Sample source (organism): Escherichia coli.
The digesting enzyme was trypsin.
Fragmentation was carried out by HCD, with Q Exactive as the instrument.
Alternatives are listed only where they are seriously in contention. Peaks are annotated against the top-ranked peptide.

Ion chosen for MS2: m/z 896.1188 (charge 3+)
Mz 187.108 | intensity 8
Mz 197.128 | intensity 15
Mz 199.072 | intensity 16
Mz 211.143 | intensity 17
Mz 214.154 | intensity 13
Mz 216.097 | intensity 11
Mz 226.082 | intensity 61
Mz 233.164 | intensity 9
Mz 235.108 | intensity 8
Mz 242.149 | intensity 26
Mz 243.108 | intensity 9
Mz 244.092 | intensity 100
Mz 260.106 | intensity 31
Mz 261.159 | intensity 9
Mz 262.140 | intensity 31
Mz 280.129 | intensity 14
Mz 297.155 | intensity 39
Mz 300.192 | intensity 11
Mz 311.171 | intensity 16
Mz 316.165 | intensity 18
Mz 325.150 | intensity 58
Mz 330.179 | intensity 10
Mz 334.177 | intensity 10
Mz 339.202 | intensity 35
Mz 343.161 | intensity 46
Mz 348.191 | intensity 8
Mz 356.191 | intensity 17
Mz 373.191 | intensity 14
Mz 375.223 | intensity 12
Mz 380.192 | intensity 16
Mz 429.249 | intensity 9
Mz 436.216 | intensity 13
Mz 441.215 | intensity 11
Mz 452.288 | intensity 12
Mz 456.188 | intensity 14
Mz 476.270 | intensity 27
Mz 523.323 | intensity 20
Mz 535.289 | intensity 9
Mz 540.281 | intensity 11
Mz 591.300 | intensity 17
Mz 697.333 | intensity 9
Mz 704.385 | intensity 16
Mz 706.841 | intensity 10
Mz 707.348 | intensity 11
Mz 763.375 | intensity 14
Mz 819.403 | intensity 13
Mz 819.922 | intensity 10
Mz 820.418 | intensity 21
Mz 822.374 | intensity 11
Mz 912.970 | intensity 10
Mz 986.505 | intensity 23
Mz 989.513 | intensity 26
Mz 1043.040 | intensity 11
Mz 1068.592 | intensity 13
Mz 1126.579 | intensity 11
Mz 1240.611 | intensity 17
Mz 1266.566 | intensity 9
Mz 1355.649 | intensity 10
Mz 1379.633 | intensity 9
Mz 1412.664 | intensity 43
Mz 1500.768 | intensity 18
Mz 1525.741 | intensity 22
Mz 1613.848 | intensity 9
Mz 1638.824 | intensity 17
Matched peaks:
262.140  y2
375.223  y3
476.270  y4
591.300  y5
704.385  y6
819.403  y7
989.513  y9
1126.579  y10
1240.611  y11
1355.649  y12
1412.664  y13
706.841  y13²⁺
1525.741  y14
763.375  y14²⁺
1638.824  y15
819.922  y15²⁺
912.970  y17²⁺
986.505  y18²⁺
1043.040  y19²⁺
244.092  b2
343.161  b3
226.082  b2-H2O
325.150  b3-H2O
456.188  b4-H2O
697.333  b6-H2O
216.097  a2
187.108  int(SV)
214.154  int(QL-CO)
233.164  int(LF-CO)
235.108  int(FS)
242.149  int(QL)
260.106  int(MQ)
261.159  int(LF)
300.192  int(SVL)
316.165  int(FSV-H2O)
330.179  int(LFS-H2O)
334.177  int(FSV)
348.191  int(LFS)
373.191  int(MQL)
707.348  y13²⁺ isotope
Plausible peptides:
* ENVMQLFSVLLGDNHGLDIDTLDK (near certain, 99%)
Modifications: none | Precursor mass error: +1.0 ppm | Intensity explained: 69% | Observed mass: 2685.335 Da | Residues the ladder does not order: E1-N2, M4-Q5, S8-V9, G16-L17, D23-K24